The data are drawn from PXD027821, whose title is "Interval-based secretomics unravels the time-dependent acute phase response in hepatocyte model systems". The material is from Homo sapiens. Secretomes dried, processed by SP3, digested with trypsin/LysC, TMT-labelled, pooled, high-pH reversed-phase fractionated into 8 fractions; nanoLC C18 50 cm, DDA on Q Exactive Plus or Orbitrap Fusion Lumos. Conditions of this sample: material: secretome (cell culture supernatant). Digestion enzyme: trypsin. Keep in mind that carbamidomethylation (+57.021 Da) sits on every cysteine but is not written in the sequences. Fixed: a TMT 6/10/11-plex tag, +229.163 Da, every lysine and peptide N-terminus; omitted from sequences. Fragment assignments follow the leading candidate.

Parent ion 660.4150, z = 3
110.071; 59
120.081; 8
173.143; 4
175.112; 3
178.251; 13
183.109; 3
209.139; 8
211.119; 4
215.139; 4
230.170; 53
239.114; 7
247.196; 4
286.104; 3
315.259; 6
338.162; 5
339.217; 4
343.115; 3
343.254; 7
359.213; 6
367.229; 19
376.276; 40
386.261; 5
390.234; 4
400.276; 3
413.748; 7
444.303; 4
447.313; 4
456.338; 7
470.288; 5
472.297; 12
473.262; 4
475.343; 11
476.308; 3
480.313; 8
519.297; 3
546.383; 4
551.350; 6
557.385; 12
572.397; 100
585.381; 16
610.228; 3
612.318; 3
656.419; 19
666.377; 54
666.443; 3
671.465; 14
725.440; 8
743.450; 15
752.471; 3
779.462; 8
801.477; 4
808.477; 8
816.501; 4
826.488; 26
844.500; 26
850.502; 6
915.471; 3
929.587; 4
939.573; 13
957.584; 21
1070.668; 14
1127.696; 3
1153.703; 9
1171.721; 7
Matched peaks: 110.071 is immonium H, 211.119 is internal TH-CO, 215.139 is internal TI, 230.170 is cleaved tag, 239.114 is internal TH, 359.213 is b1+, 376.276 is y1+, 444.303 is a2+, 472.297 is b2+, 475.343 is y2+, 557.385 is a3+, 572.397 is y3+, 585.381 is b3+, 656.419 is b4+, 671.465 is y4+, 725.440 is b5-H2O+, 743.450 is b5+, 816.501 is a6+, 826.488 is b6-H2O+, 844.500 is b6+, 929.587 is a7+, 939.573 is b7-H2O+, 957.584 is b7+, 1070.668 is b8+, 1153.703 is b9-H2O+, 1171.721 is b9+
Leading candidate: ELLASTILTHVPVK - confident, 99%
Modifications: only the fixed ones | Molecular formula: C86[13C]8H161N19[15N]2O24 | Calculated monoisotopic mass: 1978.2232 Da | Precursor mass error: -0.0 ppm | Intensity explained: 67% | Bond coverage: 13 of 13 | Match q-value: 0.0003 | Protein match: DNA-directed RNA polymerase III subunit RPC2 (POLR3B, Q9NW08) | Position in protein: 311-324 | Measured neutral mass: 1978.223 Da